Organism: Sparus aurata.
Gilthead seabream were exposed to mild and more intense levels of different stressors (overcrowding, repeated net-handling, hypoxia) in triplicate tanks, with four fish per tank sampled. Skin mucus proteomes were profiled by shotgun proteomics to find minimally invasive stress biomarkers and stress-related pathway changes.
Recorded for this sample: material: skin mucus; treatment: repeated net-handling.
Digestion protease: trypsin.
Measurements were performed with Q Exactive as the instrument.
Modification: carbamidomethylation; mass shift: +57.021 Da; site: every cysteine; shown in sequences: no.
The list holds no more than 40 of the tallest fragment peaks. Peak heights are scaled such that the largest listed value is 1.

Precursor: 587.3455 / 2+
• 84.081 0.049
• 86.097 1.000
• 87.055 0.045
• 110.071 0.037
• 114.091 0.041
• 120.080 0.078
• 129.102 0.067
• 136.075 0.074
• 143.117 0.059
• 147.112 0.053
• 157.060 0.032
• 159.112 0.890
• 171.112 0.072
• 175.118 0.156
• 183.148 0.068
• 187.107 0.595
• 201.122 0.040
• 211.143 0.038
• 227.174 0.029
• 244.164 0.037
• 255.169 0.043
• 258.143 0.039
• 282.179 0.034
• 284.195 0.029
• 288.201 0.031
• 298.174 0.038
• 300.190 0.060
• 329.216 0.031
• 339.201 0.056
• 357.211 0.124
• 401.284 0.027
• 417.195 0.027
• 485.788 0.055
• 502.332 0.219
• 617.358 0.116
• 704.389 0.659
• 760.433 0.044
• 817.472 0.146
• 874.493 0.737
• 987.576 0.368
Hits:
1) SVLGISDTLIR [99%]
Mods: none
Molecular formula: C51H92N14O17
Monoisotopic mass: 1172.6765 Da
Bonds covered: 9 of 10
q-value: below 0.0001
Protein's organism: Sparus aurata
Precursor neutral mass: 1172.676 Da
Stretches of unproven order: S1-V2
Peak assignments: 175.118 = y1, 288.201 = y2, 401.284 = y3, 502.332 = y4, 617.358 = y5, 704.389 = y6, 817.472 = y7, 874.493 = y8, 987.576 = y9, 187.107 = b2, 300.190 = b3, 357.211 = b4, 282.179 = b3-H2O, 339.201 = b4-H2O, 159.112 = a2, 329.216 = a4, 143.117 = int(LG-CO), 171.112 = int(LG), 201.122 = int(IS), 227.174 = int(LI), 258.143 = int(GIS), 284.195 = int(LGI), 417.195 = int(ISDT), 86.097 = imm L/I